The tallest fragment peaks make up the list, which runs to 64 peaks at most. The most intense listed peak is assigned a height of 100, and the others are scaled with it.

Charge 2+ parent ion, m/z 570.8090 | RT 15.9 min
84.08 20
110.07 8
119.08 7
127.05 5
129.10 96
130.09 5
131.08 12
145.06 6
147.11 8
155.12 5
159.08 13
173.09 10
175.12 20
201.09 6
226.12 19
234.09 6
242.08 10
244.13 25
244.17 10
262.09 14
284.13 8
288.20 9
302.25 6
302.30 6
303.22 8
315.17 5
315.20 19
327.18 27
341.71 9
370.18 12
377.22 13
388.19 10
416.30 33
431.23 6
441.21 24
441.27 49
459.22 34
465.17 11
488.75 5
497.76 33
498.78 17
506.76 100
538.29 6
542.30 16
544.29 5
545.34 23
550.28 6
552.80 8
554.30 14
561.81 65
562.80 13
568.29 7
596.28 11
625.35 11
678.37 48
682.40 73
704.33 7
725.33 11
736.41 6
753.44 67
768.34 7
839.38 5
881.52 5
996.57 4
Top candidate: GSDKAHELRK
Confidence: 0.99
Not ruled out: nothing close
PTMs: none
Formula: C47H81N17O16
Mass error: -1.1 ppm
Matched intensity: 62%
From protein: Ribosomal protein L35, isoform CRA_b (Esi_0026_0025, D8LJI2)
Protein positions: 2-11
Measured neutral mass: 1139.603 Da
What each peak is: imm. K-17 = 84.08, imm. H = 110.07, b2-18 = 127.05, y1-18 = 129.10, y1-17 = 130.09, b2 = 145.06, y1 = 147.11, b3-18 = 242.08, int(DK) = 244.13, y2 = 303.22, int(DKA) = 315.17, y5^2 = 341.71, b4-18 = 370.18, y6^2 = 377.22, b4 = 388.19, y3 = 416.30, a5 = 431.23, b5-18 = 441.21, y7^2 = 441.27, b5 = 459.22, b9-18^2 = 488.75, b9^2 = 497.76, y8^2 = 498.78, y9^2 = 542.30, y4 = 545.34, parent-18^2 = 561.81, a6 = 568.29, b6 = 596.28, y5 = 682.40, b7 = 725.33, y6-17 = 736.41, y6 = 753.44, y8 = 996.57

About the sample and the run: Organism of origin: Ectocarpus siliculosus. The study surveys histone post-translational modifications in the brown alga Ectocarpus by mass spectrometry of gel-purified histones. It combines this census with ChIP-seq and RNA-seq of sporophyte and gametophyte generations to relate histone marks to generation-biased gene expression. The deposited runs are identification runs. Conditions of this sample: strain: Ec32; material: histones from isolated nuclei; extract: acid-extracted histones, SDS-PAGE gel band, protease digest. The digest was prepared with trypsin. Instrument and fragmentation method: Q Exactive HF-X, HCD.